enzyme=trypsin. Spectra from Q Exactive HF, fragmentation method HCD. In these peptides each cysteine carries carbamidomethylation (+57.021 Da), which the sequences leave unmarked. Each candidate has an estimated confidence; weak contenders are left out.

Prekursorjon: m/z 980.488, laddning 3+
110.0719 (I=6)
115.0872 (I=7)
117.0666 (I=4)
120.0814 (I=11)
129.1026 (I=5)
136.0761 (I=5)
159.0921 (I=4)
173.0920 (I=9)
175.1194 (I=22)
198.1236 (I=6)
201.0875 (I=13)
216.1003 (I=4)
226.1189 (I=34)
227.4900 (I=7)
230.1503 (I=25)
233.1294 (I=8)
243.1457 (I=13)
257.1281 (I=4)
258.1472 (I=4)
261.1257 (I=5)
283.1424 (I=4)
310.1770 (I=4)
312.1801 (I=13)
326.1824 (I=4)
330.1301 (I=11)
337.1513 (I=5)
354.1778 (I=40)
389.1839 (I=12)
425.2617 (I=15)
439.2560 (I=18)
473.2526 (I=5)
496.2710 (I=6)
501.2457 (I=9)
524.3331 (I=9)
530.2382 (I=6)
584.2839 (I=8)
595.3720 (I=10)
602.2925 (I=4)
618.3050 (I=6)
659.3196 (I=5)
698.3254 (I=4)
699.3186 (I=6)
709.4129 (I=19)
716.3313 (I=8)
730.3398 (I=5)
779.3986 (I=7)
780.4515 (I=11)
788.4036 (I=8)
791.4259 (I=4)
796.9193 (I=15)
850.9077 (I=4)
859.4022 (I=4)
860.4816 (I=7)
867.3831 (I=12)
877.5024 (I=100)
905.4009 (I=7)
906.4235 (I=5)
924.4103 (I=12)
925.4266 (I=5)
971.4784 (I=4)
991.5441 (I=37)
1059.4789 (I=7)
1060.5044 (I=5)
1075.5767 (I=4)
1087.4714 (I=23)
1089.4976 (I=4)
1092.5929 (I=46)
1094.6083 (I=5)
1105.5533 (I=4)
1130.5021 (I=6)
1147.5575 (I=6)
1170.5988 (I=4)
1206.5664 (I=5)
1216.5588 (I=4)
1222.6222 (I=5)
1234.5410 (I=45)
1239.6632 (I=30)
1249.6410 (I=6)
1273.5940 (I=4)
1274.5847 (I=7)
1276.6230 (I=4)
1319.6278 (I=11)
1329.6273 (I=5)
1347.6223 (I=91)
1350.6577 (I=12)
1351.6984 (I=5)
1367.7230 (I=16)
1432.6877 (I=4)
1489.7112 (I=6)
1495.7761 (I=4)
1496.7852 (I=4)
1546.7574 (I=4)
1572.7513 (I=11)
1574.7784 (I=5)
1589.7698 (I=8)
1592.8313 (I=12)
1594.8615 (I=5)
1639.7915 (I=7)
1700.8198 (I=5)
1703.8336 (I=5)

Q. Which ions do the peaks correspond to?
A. 175.1194 -> y1 | 312.1801 -> y2 | 425.2617 -> y3 | 524.3331 -> y4 | 595.3720 -> y5 | 709.4129 -> y6 | 780.4515 -> y7 | 877.5024 -> y8 | 439.2560 -> y8^2 | 991.5441 -> y9 | 496.2710 -> y9^2 | 1092.5929 -> y10 | 1239.6632 -> y11 | 1367.7230 -> y12 | 1495.7761 -> y13 | 1592.8313 -> y14 | 796.9193 -> y14^2 | 1105.5533 -> y19^2 | 201.0875 -> b2 | 330.1301 -> b3 | 530.2382 -> b5 | 867.3831 -> b8 | 924.4103 -> b9 | 1087.4714 -> b10 | 1234.5410 -> b11 | 1347.6223 -> b12 | 1572.7513 -> b14 | 1700.8198 -> b15 | 850.9077 -> b15^2 | 860.4816 -> y8-NH3 | 1075.5767 -> y10-NH3 | 1222.6222 -> y11-NH3 | 788.4036 -> y14-NH3^2 | 1329.6273 -> b12-H2O | 173.0920 -> a2 | 1059.4789 -> a10 | 1319.6278 -> a12 | 198.1236 -> int(PQ-CO) | 216.1003 -> int(TN) | 226.1189 -> int(PQ) | 283.1424 -> int(NPA) | 354.1778 -> int(PQQ) | 501.2457 -> int(PQQF) | 602.2925 -> int(PQQFT) | 110.0719 -> immonium H | 120.0814 -> immonium F | 136.0761 -> immonium Y | 1496.7852 -> y13 isotope

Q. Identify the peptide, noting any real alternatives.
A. AEELSAEHGYFLPQQFTNPANAVIHR (firm, 99%)

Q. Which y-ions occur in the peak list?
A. y1, y2, y3, y4, y5, y6, y7, y8, y9, y10, y11, y12, y13, y14 and y19.

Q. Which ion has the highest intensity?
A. Peak at m/z 877.5024, assigned y8: the last 8 residues (PANAVIHR), charge 1+.